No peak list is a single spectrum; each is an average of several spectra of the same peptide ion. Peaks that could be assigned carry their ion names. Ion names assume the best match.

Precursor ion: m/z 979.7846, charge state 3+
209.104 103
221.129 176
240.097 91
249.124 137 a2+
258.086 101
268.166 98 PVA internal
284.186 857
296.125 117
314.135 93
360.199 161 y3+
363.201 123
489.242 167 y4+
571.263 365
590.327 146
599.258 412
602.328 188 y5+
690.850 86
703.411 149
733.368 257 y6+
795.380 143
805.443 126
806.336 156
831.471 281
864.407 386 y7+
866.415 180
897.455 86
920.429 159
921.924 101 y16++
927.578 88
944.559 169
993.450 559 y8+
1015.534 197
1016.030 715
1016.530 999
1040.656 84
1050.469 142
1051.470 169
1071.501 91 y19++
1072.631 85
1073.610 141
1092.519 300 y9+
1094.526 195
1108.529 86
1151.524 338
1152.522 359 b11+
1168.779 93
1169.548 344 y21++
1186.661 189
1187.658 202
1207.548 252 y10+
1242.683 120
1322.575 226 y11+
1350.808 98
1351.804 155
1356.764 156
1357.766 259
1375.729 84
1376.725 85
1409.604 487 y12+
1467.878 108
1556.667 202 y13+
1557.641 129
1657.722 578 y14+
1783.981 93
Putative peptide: FEQ[Deamidated]GHPVALN[Deamidated]GKTFSDDVEMMLEANR
How sure: 99%
Formula: C126H193N33O44S2
Protein match: Argininosuccinate synthase (argG, P0A6E4)
Protein positions: 241-266
Taxon: Escherichia coli
Order taken from the database: F1-H5, P6-V7, A8-N10, A24-R26

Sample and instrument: Species: Escherichia coli. The fragments were produced by HCD.